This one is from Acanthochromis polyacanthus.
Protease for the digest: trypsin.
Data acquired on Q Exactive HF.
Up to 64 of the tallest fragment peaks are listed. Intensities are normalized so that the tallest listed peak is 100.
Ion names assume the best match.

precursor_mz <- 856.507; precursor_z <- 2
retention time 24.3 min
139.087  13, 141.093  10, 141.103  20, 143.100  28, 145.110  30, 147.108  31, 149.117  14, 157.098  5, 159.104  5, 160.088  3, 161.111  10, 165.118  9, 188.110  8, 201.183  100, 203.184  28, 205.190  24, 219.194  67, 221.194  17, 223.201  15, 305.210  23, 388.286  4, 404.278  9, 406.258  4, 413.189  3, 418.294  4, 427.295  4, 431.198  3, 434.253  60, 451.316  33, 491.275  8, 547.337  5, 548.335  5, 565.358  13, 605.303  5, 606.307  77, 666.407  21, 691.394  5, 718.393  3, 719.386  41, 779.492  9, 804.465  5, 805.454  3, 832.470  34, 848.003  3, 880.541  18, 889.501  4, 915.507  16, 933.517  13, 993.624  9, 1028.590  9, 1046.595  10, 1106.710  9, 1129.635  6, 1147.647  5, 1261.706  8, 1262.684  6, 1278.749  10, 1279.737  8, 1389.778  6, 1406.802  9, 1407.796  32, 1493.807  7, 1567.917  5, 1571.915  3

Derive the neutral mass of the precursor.
In daltons, 1710.999, from (m/z − 1.00728) × 2.

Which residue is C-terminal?
Lysine, symbol K.

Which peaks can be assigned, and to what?
y1 +K(itraq8) 451.316, y2 +N 565.358, y3 +T 666.407, y4 +L 779.492, y5 +T 880.541, y6 +I 993.624, y7 +I 1106.710, y9 +GD 1278.749, b1 +(itraq8)-E 434.253, b2 +G 491.275, b3 +D 606.307, b4 +I 719.386, b5 +I 832.470, b6 +T 933.517, b7 +L 1046.595, b8 +T 1147.647, b9 +N 1261.706, y2-NH3 548.335, b6-H2O 915.507, b7-H2O 1028.590, b8-H2O 1129.635, a1 406.258, a4 691.394, cleaved tag 305.210

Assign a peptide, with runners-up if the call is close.
(itraq8)-EGDIITLTNK(itraq8)
Probability: 99%

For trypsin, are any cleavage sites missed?
Zero.

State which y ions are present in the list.
y1, y2, y3, y4, y5, y6, y7 and y9.

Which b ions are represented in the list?
b1, b2, b3, b4, b5, b6, b7, b8 and b9.

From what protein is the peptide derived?
SH3 domain containing GRB2 like 2a, endophilin A1 (A0A3Q1FXW0), residues 324 to 333 (other genes whose proteins hold it: 6).